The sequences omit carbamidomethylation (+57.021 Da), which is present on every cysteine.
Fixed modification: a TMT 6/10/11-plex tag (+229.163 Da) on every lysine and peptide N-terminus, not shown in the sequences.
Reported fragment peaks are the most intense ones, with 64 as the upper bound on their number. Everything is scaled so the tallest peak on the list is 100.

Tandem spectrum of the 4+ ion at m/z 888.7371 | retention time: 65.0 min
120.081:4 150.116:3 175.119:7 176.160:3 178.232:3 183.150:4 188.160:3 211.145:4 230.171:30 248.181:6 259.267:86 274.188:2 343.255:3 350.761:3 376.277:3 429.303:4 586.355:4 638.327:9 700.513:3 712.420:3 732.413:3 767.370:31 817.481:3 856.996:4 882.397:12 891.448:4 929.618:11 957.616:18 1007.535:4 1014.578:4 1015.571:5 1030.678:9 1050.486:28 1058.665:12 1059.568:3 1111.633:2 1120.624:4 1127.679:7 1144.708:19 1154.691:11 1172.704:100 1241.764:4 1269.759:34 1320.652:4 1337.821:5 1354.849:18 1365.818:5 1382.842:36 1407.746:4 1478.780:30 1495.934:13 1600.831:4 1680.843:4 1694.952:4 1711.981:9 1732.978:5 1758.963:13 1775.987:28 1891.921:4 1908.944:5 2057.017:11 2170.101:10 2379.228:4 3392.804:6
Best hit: LKQETNPLLFQTSDAKPAN[Deamidated]ESYNVR
Confidence in the match: 99%
Mods: deamidation on N19
Chemical formula: C149[13C]12H258N37[15N]3O49
Bond coverage: 18 of 24
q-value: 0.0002
Residues the ladder does not order: Q3-E4, F10-Q11, S13-D14, P17-A18, S21-N23
Fragment assignments:
ion	m/z
b6	1172.704
b8	1382.842
b7	1269.759
y6	767.370
cleaved tag	230.171
y11	1478.780
y9	1050.486
a6	1144.708
a8	1354.849
b4	957.616
b9	1495.934
b5	1058.665
y7	882.397
y16	2057.017
b6-18	1154.691
a4	929.618
y17	2170.101
y5	638.327
y1	175.119
b8-17	1365.818
int(PL)	211.145
y14(2+)	891.448
int(PL-28)	183.150
a7	1241.764
y13	1680.843
int(AK)	429.303
y10	1407.746
immonium F	120.081
b2(2+)	350.761
b1	343.255
b2	700.513
y2	274.188

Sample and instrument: Species: Bacillus subtilis PY79. Digestion enzyme: trypsin. Measured on Orbitrap Fusion.